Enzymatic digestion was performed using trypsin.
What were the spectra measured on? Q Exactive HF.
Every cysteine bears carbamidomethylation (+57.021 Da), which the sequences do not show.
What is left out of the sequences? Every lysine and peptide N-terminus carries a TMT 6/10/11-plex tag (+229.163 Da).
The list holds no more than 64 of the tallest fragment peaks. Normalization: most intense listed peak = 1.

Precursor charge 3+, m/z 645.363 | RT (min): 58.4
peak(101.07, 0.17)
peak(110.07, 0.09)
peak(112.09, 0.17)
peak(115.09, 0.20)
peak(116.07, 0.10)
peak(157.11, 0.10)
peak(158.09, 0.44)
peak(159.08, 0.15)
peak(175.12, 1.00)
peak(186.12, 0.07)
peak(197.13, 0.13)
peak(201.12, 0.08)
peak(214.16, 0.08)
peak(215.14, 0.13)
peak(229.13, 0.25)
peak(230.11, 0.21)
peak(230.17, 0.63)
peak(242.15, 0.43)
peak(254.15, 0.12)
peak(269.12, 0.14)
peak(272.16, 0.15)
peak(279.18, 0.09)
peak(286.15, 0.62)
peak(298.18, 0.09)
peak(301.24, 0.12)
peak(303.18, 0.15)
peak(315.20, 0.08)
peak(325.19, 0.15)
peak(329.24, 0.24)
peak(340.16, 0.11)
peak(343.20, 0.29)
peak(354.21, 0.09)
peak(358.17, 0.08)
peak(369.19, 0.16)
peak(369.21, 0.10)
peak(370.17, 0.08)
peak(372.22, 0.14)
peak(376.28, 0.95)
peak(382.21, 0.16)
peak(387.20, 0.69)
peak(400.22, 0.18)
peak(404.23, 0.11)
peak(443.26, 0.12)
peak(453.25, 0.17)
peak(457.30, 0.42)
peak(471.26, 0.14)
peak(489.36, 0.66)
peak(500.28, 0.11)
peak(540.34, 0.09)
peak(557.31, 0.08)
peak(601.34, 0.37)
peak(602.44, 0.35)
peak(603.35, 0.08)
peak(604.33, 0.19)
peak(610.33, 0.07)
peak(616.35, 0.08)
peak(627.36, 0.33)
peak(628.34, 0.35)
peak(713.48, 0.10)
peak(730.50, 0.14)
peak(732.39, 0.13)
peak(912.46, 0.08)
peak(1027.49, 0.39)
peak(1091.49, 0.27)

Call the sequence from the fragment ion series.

Precursor neutral mass is 1933.067 Da (m/z 645.363, charge state 3+).

y ladder as read from the C-terminus, with water plus a proton (19.018) as the base:
y1 376.28: +357.26 = K(+229.16)
y2 489.36: +113.08 = L/I
y3 602.44: +113.08 = L/I
y4 730.50: +128.06 = Q
From the last y ion to the whole peptide (MH+): 1203.57 = an unresolved gap

Stepping through the b ions from the N-terminus, beginning from a proton (1.007):
b1 329.24: +328.23 = V with the terminal +229.16
b2 457.30: +128.06 = Q
b3 604.33: +147.03 = M(+15.99)
b4 732.39: +128.06 = Q
b 1091.49: +359.10 = an unresolved gap

The complement of y 730.50 lies 113.09 from b 1091.49: L/I

So far the sequence reads VQM(ox)Q[359.10 Da]LQLLK, with masses in place of the unread parts. Mass does not tell L from I, so L stands for either.

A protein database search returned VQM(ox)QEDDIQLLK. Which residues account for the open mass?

EDD accounts for the 359.10 gap (calc. 359.096).
The peptide's calculated mass is 1933.060 Da.

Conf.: 0.99
Fragment annotation: 376.28 y1; 489.36 y2; 602.44 y3; 730.50 y4; 329.24 b1; 457.30 b2; 604.33 b3; 732.39 b4; 1091.49 b7; 713.48 y4-17; 540.34 b3-64; 912.46 b6-64; 1027.49 b7-64; 301.24 a1; 101.07 imm. Q; 230.17 cleaved tag